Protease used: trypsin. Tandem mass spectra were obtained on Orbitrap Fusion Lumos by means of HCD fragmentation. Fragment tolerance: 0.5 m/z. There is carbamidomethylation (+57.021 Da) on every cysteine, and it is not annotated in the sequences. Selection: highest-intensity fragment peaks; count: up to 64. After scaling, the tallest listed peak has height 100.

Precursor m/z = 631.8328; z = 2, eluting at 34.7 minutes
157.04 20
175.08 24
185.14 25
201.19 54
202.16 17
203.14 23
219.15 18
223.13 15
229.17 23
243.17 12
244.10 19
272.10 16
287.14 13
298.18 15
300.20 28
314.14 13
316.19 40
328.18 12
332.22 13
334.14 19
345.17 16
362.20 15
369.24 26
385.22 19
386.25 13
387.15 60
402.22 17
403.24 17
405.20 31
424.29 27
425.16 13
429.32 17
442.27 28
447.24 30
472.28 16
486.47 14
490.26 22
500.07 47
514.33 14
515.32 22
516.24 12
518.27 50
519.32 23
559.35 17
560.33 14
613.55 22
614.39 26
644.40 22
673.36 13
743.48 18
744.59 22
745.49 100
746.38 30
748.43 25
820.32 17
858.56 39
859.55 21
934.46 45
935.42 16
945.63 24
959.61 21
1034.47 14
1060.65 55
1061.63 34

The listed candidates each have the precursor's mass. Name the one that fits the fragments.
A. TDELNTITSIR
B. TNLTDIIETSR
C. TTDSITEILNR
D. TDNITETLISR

Answer: C, TTDSITEILNR. The number of matched b and y ions is 1 for A, 2 for B, 13 for C and 1 for D.

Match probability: 0.99
Fragment assignments: 175.08 y1 or a2, 185.14 b2-H2O, 203.14 b2, 300.20 b3-H2O, 387.15 b4-H2O, 402.22 y3, 405.20 b4, 490.26 a5, 515.32 y4, 518.27 b5, 519.32 b5+i, 644.40 y5, 745.49 y6, 746.38 y6+i, 748.43 b7, 858.56 y7, 859.55 y7+i, 945.63 y8, 1060.65 y9, 1061.63 y9+i